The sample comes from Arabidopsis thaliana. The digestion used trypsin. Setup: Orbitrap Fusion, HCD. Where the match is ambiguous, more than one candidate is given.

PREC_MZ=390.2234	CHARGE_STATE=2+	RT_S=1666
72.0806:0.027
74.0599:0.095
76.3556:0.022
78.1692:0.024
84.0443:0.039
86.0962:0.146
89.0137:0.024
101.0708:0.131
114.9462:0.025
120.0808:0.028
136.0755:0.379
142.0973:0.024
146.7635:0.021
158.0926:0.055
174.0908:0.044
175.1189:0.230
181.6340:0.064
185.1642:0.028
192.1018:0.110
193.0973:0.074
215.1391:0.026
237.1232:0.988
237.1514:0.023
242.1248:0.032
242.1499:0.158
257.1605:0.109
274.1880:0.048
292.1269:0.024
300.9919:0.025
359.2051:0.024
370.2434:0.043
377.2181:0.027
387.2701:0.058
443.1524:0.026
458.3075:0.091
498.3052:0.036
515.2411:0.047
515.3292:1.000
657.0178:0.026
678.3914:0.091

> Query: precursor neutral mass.
That works out to 778.432 Da: (m/z − 1.00728) × 2.

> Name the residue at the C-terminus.
Arginine, i.e. R.

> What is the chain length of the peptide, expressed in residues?
7 residues long.

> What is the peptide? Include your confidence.
1. TYGAIVR (prob. 0.99)

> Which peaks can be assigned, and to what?
175.1189 = y1, 274.1880 = y2, 387.2701 = y3, 458.3075 = y4, 515.3292 = y5, 678.3914 = y6, 158.0926 = y1-NH3, 257.1605 = y2-NH3, 370.2434 = y3-NH3, 498.3052 = y5-NH3, 74.0599 = a1, 237.1232 = a2, 242.1499 = int. GAI, 292.1269 = int. YGA, 72.0806 = immonium V, 86.0962 = immonium L/I, 136.0755 = immonium Y

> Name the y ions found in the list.
y1, y2, y3, y4, y5 and y6.